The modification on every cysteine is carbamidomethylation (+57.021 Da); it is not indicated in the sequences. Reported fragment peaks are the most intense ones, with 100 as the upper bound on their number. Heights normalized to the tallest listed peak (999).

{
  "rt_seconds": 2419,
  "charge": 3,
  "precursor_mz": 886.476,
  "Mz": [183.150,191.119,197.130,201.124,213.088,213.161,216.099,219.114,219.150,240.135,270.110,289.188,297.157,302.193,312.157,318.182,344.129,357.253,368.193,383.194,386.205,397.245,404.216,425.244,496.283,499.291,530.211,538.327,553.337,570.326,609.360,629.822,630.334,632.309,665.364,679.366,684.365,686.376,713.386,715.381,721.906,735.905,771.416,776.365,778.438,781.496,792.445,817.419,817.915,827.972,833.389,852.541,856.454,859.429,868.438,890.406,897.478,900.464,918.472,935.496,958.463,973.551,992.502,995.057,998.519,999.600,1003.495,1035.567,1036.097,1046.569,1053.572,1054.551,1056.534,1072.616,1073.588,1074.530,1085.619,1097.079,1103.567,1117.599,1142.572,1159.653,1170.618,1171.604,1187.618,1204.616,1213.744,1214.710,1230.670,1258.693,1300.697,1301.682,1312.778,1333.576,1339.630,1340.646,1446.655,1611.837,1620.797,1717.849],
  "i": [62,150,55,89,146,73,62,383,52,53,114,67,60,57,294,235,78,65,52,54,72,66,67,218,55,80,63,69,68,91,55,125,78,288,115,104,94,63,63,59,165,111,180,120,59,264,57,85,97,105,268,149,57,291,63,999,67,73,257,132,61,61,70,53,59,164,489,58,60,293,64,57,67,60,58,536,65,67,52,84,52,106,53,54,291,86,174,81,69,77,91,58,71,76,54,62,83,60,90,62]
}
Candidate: KGAELANSFKPDVIIALGGGSPMDAAK (very high)
Modified residues: none | Theoretical neutral mass: 2656.3894 Da | Share of listed intensity explained: 51% | Precursor neutral mass: 2656.406 Da | Order not shown by the fragments: K1-E4, S8-F9, P11-D12, G20-S21, P22-M23, A25-K27
Assignments:
y2-NH3: 201.124
PD internal: 213.088
VI internal: 213.161
b3-NH3: 240.135
y3: 289.188
PDV internal: 312.157
PMD internal: 344.129
b4-H2O: 368.193
b4: 386.205
y4: 404.216
PDVI internal: 425.244
b5: 499.291
PDVII internal: 538.327
b6: 570.326
PDVIIA internal: 609.360
b12++: 629.822
y6: 632.309
b13++: 679.366
b7: 684.365
b14++: 735.905
y8: 776.365
b15++: 792.445
b16++: 827.972
y9: 833.389
y10: 890.406
b9-H2O: 900.464
b9: 918.472
y19-NH3++: 935.496
y11: 1003.495
b10: 1046.569
b22-NH3++: 1053.572
y12: 1074.530
y13: 1187.618
y14: 1300.697
y17: 1611.837

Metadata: Protease for the digest: trypsin. Instrument: Q Exactive HF; fragmentation: HCD.